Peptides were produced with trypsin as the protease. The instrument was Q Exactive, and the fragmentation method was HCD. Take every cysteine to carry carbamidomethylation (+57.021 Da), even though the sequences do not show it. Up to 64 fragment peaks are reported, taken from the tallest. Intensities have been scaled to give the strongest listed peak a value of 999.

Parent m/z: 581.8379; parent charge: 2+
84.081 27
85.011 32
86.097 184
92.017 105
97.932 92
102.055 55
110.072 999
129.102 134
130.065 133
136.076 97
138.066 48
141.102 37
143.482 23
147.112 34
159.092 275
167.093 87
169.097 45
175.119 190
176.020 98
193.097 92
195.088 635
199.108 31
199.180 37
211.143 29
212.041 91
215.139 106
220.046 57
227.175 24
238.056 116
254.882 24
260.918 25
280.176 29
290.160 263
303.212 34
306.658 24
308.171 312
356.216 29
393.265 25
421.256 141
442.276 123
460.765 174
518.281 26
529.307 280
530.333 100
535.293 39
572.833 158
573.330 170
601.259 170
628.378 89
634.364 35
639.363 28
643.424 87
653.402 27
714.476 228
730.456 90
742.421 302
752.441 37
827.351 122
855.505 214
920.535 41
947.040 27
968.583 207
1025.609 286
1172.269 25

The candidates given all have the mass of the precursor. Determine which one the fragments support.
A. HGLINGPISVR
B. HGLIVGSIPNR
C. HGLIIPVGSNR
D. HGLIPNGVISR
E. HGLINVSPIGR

The peptide is HGLINVSPIGR (E). Matching b and y ions: 10 for A, 8 for B, 9 for C, 8 for D and 13 for E.

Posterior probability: 0.99
Peak assignments: Imm-L/I (86.097) | Imm-H (110.072) | a2 (167.093) | y1 (175.119) | b2 (195.088) | int. LI-CO (199.180) | int. PI (211.143) | int. LI (227.175) | a3 (280.176) | b3-H2O (290.160) | b3 (308.171) | b4 (421.256) | y4 (442.276) | y5 (529.307) | b5 (535.293) | p-H2O 2+ (572.833) | p-NH3 2+ (573.330) | y6 (628.378) | b6 (634.364) | y7 (742.421) | y8 (855.505) | y9 (968.583) | y10 (1025.609)